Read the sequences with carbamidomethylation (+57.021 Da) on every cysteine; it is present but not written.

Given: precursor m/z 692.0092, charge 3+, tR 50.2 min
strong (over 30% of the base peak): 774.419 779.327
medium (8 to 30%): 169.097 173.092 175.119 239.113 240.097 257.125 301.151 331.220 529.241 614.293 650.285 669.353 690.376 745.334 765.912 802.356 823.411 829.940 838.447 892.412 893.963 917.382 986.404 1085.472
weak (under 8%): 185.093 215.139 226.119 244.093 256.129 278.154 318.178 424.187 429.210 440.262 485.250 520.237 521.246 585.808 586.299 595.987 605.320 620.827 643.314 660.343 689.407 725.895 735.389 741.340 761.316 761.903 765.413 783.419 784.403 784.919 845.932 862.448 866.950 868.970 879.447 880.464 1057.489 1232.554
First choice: TAQQPAGLALENVAS(ph)PDRR (confidence 99%)
Modifications: phosphorylation on S15
Calculated monoisotopic mass: 2073.0004 Da
Precursor error: +2.6 ppm
Explained intensity: 28%
Order not shown by the fragments: T1-A2, P5-A9, L10-D17
Identified fragments: y1 at 175.119; y2 at 331.220; y15^2 at 823.411; b2 at 173.092; b3 at 301.151; b4 at 429.210; b9 at 838.447; y11-H3PO4^2 at 605.320; y13-H3PO4^2 at 690.376; y14-H3PO4^2 at 725.895; y15-H3PO4^2 at 774.419; PAG internal at 226.119

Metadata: This sample is of Mus musculus origin. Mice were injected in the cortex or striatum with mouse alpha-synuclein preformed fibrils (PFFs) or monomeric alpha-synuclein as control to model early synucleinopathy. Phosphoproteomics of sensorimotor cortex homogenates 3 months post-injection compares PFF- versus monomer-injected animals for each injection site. The peptides result from digestion with trypsin. Precursors were fragmented using HCD; instrument: Orbitrap Fusion Lumos.